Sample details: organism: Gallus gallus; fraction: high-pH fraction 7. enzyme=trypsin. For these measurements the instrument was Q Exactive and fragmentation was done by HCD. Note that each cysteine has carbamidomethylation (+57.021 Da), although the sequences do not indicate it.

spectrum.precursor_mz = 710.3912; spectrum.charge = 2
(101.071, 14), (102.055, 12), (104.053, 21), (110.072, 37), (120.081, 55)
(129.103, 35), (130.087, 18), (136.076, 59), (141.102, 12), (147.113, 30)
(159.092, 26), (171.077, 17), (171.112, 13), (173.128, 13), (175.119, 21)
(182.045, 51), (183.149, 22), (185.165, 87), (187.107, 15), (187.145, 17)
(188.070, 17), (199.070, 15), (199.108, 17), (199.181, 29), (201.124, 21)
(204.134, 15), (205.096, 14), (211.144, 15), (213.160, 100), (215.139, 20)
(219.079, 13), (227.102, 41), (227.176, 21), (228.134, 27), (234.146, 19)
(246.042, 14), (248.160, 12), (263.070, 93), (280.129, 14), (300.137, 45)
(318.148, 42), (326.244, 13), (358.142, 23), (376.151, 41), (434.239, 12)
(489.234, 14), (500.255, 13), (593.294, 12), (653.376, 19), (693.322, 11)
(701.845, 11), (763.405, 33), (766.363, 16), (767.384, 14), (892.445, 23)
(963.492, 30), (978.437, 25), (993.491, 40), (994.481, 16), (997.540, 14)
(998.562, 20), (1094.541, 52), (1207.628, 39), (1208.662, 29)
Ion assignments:
* 147.113 = y1
* 234.146 = y2
* 593.294 = y5
* 763.405 = y7
* 892.445 = y8
* 993.491 = y9
* 1094.541 = y10
* 1207.628 = y11
* 213.160 = b2
* 326.244 = b3
* 129.103 = y1-H2O
* 130.087 = y1-NH3
* 185.165 = a2
* 104.053 = M immonium
Candidates, best first: {"VLLTTQ[Deamidated]GIDMISK": 0.99}
Elemental formula: C62H110N14O21S | Mass error: -0.9 ppm | Bonds covered: 8 of 12 | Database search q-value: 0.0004 | From protein: Dynein heavy chain, cytosolic (DYNC1H1, F1NKL4) | Species: Gallus gallus